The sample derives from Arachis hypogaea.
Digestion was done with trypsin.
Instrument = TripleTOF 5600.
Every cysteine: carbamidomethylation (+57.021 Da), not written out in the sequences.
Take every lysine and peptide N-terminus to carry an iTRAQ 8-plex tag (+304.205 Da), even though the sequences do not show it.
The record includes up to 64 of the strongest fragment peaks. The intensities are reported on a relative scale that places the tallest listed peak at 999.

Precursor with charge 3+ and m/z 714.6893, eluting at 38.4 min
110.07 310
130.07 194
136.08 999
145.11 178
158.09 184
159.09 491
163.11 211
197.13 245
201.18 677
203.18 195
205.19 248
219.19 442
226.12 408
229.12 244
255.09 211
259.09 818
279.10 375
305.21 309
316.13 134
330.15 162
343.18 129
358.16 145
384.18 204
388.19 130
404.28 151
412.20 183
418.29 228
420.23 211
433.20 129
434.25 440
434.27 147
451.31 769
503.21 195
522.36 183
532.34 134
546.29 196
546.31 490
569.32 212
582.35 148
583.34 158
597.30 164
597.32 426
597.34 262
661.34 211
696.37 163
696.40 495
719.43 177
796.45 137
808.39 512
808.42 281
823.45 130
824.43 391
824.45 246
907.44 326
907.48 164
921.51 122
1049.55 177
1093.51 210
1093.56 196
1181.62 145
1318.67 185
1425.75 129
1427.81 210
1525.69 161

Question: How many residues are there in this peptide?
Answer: Residues: 15.

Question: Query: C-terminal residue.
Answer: It is arginine (R).

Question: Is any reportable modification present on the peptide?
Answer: Negative.

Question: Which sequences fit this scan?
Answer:
  EYVQPQWVFDSVNAR (99%)

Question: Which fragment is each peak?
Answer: 136.08 [Imm-Y], 158.09 [y1-NH3], 159.09 [Imm-W], 343.18 [y3-NH3], 412.20 [int. PQW], 434.25 [b1], 546.31 [y5], 569.32 [a2], 597.32 [b2], 661.34 [y6], 696.40 [b3], 796.45 [a4], 808.39 [y7], 824.45 [b4], 907.48 [y8], 921.51 [b5], 1049.55 [b6], 1093.56 [y9], 1318.67 [y11]

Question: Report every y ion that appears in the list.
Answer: y5, y6, y7, y8, y9 and y11.

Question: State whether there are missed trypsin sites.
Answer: No, none.